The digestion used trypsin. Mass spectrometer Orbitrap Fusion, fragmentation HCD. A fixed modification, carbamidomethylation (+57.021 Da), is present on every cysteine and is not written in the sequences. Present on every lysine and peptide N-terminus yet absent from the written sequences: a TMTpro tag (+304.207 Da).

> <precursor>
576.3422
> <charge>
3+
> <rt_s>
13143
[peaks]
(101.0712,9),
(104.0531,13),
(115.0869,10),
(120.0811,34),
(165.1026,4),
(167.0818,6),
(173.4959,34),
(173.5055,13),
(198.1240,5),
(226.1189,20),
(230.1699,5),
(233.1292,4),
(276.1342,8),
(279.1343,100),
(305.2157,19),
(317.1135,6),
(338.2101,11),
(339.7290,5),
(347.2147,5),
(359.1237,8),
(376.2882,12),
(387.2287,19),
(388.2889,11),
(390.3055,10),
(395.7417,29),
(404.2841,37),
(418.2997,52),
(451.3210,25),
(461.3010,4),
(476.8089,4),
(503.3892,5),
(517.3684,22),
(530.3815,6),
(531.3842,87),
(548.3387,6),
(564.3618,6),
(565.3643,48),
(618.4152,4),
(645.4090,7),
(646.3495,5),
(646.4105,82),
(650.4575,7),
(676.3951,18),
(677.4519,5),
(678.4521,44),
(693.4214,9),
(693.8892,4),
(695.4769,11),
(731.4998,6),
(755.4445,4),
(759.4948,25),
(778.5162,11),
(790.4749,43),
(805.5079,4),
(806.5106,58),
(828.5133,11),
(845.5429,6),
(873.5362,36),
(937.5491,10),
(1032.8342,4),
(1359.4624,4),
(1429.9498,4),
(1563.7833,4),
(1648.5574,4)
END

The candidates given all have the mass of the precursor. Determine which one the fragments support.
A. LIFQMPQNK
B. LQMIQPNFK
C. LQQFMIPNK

Best fit: A

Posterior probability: 99%
What each peak is: y(1) = 451.3210, y(2) = 565.3643, y(3) = 693.4214, y(3)++ = 347.2147, y(4) = 790.4749, y(4)++ = 395.7417, b(1) = 418.2997, b(2) = 531.3842, b(3) = 678.4521, b(4) = 806.5106, b(5) = 937.5491, y(2)-NH3 = 548.3387, y(3)-NH3 = 676.3951, y(4)-NH3++ = 387.2287, a(1) = 390.3055, a(2) = 503.3892, a(3) = 650.4575, a(4) = 778.5162, internal PQ-CO = 198.1240, internal PQ = 226.1189, internal FQ = 276.1342, imm(Q) = 101.0712, imm(M) = 104.0531, imm(F) = 120.0811, intact tag = 305.2157